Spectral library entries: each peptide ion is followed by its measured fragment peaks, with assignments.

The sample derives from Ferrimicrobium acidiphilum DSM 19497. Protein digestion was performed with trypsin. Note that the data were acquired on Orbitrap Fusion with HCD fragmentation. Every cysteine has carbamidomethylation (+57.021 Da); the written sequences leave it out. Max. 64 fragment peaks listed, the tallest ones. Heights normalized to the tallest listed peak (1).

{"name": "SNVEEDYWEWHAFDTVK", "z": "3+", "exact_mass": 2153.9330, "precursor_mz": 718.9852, "mass_to_charge": [157.061, 163.043, 172.895, 173.390, 173.408, 182.678, 185.057, 201.125, 202.083, 229.119, 256.129, 301.152, 347.232, 385.170, 412.199, 462.253, 595.233, 609.309, 659.814, 680.366, 741.338, 757.577, 798.865, 817.423, 854.377, 863.386, 918.902, 927.907, 977.442, 1003.501, 1132.544, 1318.609, 1529.583], "i": [0.084, 0.058, 0.062, 0.942, 0.151, 0.063, 0.096, 0.070, 0.620, 0.084, 0.148, 0.216, 0.086, 0.097, 0.076, 0.094, 0.090, 0.091, 0.206, 0.231, 0.178, 0.088, 0.329, 0.368, 0.153, 0.632, 0.269, 1.000, 0.726, 0.301, 0.275, 0.149, 0.118], "label": ["", "", "", "", "", "", "b2-NH3", "int. TV", "b2", "int. VE", "", "b3", "y3", "", "", "y4", "", "", "y10^2+", "y6", "y11^2+", "", "y12^2+", "y7", "y13-H2O^2+", "y13^2+", "y14-H2O^2+", "y14^2+", "y15^2+", "y8", "y9", "y10", "b12-NH3"]}
Certainty: near certain, 99%

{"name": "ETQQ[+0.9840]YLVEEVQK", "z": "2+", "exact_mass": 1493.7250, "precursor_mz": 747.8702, "mass_to_charge": [136.076, 140.070, 147.113, 185.092, 195.077, 203.102, 212.104, 213.087, 228.136, 230.114, 231.097, 231.179, 240.098, 240.135, 241.083, 257.160, 258.108, 258.145, 275.172, 293.113, 297.120, 323.135, 341.146, 358.162, 359.158, 371.679, 374.239, 404.147, 406.195, 409.141, 421.171, 435.149, 453.165, 457.230, 470.188, 471.245, 486.215, 488.199, 489.234, 503.282, 517.230, 522.219, 570.314, 614.312, 623.820, 632.326, 633.251, 634.313, 651.258, 713.384, 731.393, 733.377, 763.362, 844.477, 862.407, 891.419, 1007.540, 1010.528, 1118.568, 1136.580, 1247.603, 1264.637, 1265.617, 1295.652], "i": [0.080, 0.042, 0.091, 0.037, 0.091, 0.070, 0.034, 0.100, 0.046, 0.127, 0.034, 0.032, 0.074, 0.037, 0.125, 0.075, 0.230, 0.129, 0.158, 0.035, 0.103, 0.316, 0.365, 0.088, 0.111, 0.037, 0.166, 0.083, 0.041, 0.039, 0.088, 0.057, 0.103, 0.041, 0.519, 0.088, 0.042, 0.129, 0.051, 0.198, 0.044, 0.042, 0.057, 0.059, 0.258, 0.649, 0.195, 0.054, 0.089, 0.049, 1.000, 0.084, 0.048, 0.939, 0.048, 0.046, 0.958, 0.054, 0.072, 0.614, 0.087, 0.126, 0.060, 0.052], "label": ["Imm-Y", "", "y1", "", "", "a2", "int. TQ-H2O", "b2-H2O", "int. VQ", "int. TQ", "b2", "", "", "", "", "y2-H2O", "int. QQ[+0.9840]", "y2-NH3", "y2", "int. Q[+0.9840]Y", "", "", "b3-H2O", "int. VEE", "b3", "", "y3", "", "int. Q[+0.9840]YL", "", "int. QQ[+0.9840]Y", "", "", "int. VEEV", "b4-H2O", "int. LVEE", "", "b4", "", "y4", "", "int. TQQ[+0.9840]Y", "", "y5-H2O", "y10-H2O^2+", "y5", "b5-H2O", "", "b5", "y6-H2O", "y6", "", "", "y7", "", "", "y8", "", "y9-H2O", "y9", "", "y10", "", ""]}
Certainty: near certain, 99%